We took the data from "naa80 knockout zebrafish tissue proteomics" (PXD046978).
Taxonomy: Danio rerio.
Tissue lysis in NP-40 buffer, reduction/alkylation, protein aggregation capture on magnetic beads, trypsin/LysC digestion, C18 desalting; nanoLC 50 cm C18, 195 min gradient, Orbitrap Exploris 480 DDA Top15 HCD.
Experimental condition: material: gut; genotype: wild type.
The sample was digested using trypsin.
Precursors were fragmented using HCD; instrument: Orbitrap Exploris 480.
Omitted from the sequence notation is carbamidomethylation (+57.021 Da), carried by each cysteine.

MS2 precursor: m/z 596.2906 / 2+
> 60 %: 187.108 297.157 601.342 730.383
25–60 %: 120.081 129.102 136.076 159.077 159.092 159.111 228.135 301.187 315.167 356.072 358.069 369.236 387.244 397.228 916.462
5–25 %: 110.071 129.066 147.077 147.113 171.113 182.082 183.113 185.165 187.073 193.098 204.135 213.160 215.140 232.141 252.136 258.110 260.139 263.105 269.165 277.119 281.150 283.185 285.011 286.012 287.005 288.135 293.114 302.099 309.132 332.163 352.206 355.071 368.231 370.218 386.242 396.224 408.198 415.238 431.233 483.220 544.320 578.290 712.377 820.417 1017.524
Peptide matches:
  SSTWEGIQAGR: secure, 99%
PTMs: none
Precursor mass error: -1.1 ppm
Backbone bonds with an ion: 7 of 10
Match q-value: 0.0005
Peptide ends: one end was not made by the enzyme
Ions assigned: y2 at 232.141, y4 at 431.233, y5 at 544.320, y6 at 601.342, y7 at 730.383, y8 at 916.462, y9 at 1017.524, y7-H2O at 712.377, b3-H2O at 258.110, a2 at 147.077, Imm-W at 159.092